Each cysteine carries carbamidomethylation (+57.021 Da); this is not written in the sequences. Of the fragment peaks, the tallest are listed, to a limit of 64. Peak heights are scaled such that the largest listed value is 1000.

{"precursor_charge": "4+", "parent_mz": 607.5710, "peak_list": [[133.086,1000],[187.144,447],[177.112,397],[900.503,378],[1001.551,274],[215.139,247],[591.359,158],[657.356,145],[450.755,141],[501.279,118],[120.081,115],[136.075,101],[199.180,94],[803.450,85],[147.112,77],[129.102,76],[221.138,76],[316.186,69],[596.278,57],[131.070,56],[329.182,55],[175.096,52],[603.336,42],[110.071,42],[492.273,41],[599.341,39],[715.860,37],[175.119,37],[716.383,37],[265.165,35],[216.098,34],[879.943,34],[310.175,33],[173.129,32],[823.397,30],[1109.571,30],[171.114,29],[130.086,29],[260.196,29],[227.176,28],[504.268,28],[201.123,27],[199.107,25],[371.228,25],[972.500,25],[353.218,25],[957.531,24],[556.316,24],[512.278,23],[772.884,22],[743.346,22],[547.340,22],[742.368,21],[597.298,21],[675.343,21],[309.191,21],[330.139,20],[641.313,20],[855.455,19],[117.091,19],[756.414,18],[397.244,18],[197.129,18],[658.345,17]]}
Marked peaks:
110.071  H immonium
120.081  F immonium
129.102  y1-18
130.086  y1-17
136.075  Y immonium
147.112  y1
199.180  a2
227.176  b2
310.175  y2
492.273  y4-18
556.316  b5
715.860  y12^2
772.884  y13^2
823.397  y14^2
879.943  y15^2
972.500  y8
1109.571  y9
Interpretation: IINSQILTNPSHHFIDSSLYK [90%]
Modifications: none | Error: -1.9 ppm | Bonds covered: 10 of 20 | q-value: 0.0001 | Protein match: Beta-galactoside alpha-2,6-sialyltransferase 2 (ST6GAL2, Q96JF0) | Protein's organism: Homo sapiens | Precursor neutral mass: 2426.255 Da | Order taken from the database: N3-Q5, P10-H12, F14-L19

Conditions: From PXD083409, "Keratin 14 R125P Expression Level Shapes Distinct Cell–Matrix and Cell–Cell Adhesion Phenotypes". Material from Homo sapiens was analysed. Conditions of this sample: material: integrin adhesion complexes from keratinocytes; time: 72 h culture; extract: DTBP-crosslinked integrin adhesion complex isolation, in-gel trypsin digestion. Proteolysis was carried out with trypsin. The instrument was Q Exactive HF.